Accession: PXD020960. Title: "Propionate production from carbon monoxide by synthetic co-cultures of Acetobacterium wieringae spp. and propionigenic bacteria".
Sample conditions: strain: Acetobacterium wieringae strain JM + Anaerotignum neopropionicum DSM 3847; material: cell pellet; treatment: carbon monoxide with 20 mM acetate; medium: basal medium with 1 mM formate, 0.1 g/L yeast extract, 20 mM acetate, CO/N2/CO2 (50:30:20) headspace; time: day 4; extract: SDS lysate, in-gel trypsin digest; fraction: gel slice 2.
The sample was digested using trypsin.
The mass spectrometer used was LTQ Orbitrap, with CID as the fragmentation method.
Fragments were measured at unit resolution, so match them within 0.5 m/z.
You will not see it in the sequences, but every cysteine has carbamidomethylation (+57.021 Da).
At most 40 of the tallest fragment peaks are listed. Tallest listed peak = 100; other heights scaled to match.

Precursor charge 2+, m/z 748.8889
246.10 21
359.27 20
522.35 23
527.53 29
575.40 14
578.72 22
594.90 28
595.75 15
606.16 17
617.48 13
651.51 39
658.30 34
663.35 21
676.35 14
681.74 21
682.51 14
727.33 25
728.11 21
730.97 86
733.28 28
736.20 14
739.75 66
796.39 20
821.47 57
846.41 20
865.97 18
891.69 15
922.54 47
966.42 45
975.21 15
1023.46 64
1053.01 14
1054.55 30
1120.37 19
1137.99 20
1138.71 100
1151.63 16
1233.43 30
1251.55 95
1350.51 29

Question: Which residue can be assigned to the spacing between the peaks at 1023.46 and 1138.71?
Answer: The spacing of 115.25 matches aspartate (D), whose residue mass is 115.03.

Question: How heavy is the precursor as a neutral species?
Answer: 1495.763 Da, from (m/z − 1.00728) × 2.

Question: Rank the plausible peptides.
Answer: MNIDTTGIEYIVK (prob. 99%)

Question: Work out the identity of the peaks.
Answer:
* 1138.71 = y10
* 1251.55 = y11 or b11
* 739.75 = prec-18^2
* 1023.46 = y9
* 821.47 = y7
* 922.54 = y8
* 651.51 = y5
* 658.30 = b6-18
* 1350.51 = b12
* 733.28 = b7
* 522.35 = y4
* 246.10 = b2 or y2
* 359.27 = y3 or b3
* 846.41 = b8
* 1120.37 = b10-18
* 975.21 = b9
* 676.35 = b6
* 575.40 = b5
* 617.48 = y11-18^2